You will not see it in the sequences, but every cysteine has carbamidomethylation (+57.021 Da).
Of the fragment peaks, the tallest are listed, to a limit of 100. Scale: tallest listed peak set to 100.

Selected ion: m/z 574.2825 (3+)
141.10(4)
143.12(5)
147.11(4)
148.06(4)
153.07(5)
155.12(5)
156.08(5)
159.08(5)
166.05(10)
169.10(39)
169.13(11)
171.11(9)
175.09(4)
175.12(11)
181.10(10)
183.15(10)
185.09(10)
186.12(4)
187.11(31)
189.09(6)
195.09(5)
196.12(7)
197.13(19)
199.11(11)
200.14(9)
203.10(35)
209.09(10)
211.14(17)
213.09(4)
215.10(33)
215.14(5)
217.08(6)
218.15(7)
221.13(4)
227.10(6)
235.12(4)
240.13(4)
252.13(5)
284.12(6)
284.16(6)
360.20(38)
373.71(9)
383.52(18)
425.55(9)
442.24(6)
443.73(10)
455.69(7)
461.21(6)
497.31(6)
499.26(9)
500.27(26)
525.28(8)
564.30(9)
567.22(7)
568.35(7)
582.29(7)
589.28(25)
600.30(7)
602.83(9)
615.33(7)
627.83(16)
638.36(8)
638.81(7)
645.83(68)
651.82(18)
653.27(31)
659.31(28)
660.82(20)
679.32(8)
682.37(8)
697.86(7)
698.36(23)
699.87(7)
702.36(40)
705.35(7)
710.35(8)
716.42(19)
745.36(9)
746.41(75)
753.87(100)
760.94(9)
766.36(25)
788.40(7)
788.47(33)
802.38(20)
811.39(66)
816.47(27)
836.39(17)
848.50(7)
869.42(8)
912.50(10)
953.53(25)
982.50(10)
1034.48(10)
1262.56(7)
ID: VDSEYQLARPSDANR
Probability correct: 99%
Alternative assignments: none close
PTMs: none | Formula: C71H113N23O27 | Monoisotopic mass: 1719.8176 Da | Precursor error: +4.7 ppm | Intensity explained: 34% | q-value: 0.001 | Protein match: Nardilysin (Nrdc, Q8BHG1) | Location: 322-336 | Residues the ladder does not order: A8-R9, P10-D12, A13-N14
Fragment ions:
y1: 175.12
a2: 187.11
b2: 215.10
b3-18: 284.12
y3: 360.20
y8^2: 443.73
y9^2: 500.27
y10^2: 564.30
y11^2: 645.83
y6: 659.31
y12^2: 710.35
y13-17^2: 745.36
y13^2: 753.87
y14-18^2: 802.38
y14^2: 811.39
y8-17: 869.42
y9-17: 982.50

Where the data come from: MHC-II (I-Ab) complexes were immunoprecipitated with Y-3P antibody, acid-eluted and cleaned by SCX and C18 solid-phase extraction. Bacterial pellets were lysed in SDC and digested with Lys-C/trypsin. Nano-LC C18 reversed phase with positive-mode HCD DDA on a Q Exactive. Digestion: none; peptides measured without protease treatment. What were the spectra measured on? Q Exactive.